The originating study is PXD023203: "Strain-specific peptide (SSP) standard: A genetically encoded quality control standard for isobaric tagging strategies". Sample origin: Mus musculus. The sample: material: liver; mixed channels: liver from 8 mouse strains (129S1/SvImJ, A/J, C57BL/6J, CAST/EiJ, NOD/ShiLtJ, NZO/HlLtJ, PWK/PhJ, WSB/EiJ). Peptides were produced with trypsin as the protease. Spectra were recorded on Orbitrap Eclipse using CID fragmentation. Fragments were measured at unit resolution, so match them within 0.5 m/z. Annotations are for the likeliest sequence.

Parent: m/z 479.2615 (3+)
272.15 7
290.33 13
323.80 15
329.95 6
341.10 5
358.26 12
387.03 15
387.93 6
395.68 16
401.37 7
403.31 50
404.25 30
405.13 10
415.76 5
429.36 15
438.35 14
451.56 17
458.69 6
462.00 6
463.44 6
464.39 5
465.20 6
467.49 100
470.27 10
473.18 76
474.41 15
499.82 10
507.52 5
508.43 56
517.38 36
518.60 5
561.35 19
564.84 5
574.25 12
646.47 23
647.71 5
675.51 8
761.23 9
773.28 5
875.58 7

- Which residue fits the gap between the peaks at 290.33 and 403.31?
  Gap: 112.98 | Match: leucine or isoleucine (L/I) | Residue mass: 113.08

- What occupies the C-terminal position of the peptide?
  R (arginine).

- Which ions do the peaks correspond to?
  {"290.33": "y2+ +DR", "403.31": "y3+ +L", "561.35": "y5+ +SA", "675.51": "y6+ +N", "395.68": "y7++ +D", "646.47": "b3+ +(+304.21)-VLE", "323.80": "b3++", "875.58": "b5+ +DN", "438.35": "b5++", "574.25": "b8++ +SAL", "429.36": "b5-H2O++", "564.84": "b8-H2O++", "517.38": "b2+ or b7++"}

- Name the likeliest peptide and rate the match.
  1) (+304.21)-VLEDNSALDR (very high)

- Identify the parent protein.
  Dipeptidyl peptidase 4 (Dpp4, P28843), residues 487 to 496.

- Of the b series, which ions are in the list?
  b3, b5 and b8.

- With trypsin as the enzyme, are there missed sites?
  Missed cleavages: none.